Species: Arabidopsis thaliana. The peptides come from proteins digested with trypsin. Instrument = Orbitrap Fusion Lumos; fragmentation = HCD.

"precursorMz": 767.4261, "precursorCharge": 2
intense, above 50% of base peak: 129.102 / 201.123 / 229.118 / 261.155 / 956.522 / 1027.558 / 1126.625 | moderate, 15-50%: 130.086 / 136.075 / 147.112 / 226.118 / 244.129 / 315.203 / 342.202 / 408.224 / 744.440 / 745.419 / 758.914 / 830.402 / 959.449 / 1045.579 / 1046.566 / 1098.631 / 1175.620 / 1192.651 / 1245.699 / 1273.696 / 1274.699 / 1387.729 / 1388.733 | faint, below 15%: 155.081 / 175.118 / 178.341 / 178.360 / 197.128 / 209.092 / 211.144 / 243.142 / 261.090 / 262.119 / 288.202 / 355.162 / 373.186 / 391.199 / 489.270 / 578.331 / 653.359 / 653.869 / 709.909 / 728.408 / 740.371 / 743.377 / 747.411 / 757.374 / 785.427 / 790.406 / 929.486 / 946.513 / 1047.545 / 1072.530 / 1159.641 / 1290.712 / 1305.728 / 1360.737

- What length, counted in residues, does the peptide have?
  13 amino acid residues.

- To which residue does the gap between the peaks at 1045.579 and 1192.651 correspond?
  Subtraction gives 147.072, which matches the residue mass of phenylalanine (F) (147.068).

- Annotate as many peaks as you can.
  y_1-18 at 129.102 | y_1-17 at 130.086 | y_1 at 147.112 | a_2 at 201.123 | b_2 at 229.118 | y_2-17 at 244.129 | y_2 at 261.155 | internal-FN at 262.119 | b_3 at 342.202 | y_3-17 at 391.199 | y_3 at 408.224 | b_4 at 489.270 | y_5 at 578.331 | y_12^2+ at 709.909 | b_6 at 744.440 | precursor-17^2+ at 758.914 | y_7 at 790.406 | y_8-17 at 929.486 | y_8 at 946.513 | b_8 at 956.522 | b_9 at 1027.558 | y_9 at 1045.579 | a_10 at 1098.631 | b_10 at 1126.625 | y_10-17 at 1175.620 | y_10 at 1192.651 | a_11 at 1245.699 | b_11 at 1273.696 | b_11 13C at 1274.699 | y_11 at 1305.728 | b_12 at 1387.729

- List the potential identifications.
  {"DLLFVRPDAVFNK": 0.99}

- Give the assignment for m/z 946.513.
  The annotation at m/z 946.513 is y_8, which stands for the last 8 residues (RPDAVFNK), charge 1+.

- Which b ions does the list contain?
  b2, b3, b4, b6, b8, b9, b10, b11 and b12.

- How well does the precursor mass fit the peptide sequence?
  Referenced to the computed m/z of 767.4248, the error is +1.7 ppm.